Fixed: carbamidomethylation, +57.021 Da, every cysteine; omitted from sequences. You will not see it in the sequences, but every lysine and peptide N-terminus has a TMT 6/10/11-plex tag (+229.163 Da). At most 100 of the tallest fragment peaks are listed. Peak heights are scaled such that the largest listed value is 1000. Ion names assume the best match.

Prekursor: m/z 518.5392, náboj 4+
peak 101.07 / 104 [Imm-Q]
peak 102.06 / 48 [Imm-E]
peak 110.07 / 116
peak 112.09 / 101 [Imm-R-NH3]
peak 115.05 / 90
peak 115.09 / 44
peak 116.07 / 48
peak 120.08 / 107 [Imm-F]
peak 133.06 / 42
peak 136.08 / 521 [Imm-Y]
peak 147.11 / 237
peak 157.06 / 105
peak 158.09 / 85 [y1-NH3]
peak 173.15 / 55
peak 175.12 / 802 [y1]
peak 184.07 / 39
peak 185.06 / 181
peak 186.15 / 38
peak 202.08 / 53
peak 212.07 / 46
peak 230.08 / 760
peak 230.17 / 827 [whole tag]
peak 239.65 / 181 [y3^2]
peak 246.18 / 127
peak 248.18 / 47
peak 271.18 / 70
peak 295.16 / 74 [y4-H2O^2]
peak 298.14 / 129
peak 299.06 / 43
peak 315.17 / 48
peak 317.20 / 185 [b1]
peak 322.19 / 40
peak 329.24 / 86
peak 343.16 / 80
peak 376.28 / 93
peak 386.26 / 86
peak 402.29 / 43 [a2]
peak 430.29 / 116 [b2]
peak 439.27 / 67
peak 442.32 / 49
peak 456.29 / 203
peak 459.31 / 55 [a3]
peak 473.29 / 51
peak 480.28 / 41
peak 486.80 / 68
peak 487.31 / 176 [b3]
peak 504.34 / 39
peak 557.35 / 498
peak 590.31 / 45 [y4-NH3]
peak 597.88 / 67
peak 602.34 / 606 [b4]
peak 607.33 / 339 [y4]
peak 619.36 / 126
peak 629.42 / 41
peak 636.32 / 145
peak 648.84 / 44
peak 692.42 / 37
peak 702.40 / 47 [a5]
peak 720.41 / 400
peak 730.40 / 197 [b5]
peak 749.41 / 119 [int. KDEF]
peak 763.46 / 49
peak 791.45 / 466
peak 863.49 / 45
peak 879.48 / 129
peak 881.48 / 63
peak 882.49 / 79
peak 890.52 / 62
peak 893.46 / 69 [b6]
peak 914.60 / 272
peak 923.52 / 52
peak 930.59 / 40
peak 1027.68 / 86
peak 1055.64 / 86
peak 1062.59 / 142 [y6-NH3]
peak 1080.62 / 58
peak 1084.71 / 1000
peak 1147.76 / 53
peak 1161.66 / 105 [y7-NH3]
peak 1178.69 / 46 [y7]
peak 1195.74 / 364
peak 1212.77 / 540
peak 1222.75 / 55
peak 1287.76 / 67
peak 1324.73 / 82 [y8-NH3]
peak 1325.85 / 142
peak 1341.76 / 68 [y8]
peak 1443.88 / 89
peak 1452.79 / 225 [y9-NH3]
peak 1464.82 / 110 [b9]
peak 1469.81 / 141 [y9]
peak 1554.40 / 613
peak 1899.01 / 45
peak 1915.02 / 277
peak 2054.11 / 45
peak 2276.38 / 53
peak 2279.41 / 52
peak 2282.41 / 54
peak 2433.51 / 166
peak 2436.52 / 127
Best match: SLGDQYVKDEFRR (confidence 99%)
Modifications: only the fixed ones
Chemical formula: C86[13C]8H149N23[15N]2O27
Protein: Succinate dehydrogenase assembly factor 3, mitochondrial (SDHAF3, Q9NRP4)

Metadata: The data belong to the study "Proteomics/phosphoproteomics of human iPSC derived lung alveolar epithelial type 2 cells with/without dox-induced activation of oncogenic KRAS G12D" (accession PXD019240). Species of origin: Homo sapiens. Sample details: strain: iPSC line with NKX2-1 GFP and SFTPC tdTomato reporters; material: iPSC-derived alveolar epithelial type 2 cells; genotype: doxycycline-inducible KRAS G12D in AAVS1; extract: whole proteome; tmt mix: doxycycline vs vehicle. Proteolysis: trypsin. Measured on Q Exactive HF-X. Where isotope peaks gave a fragment's charge, it was converted to its singly charged m/z.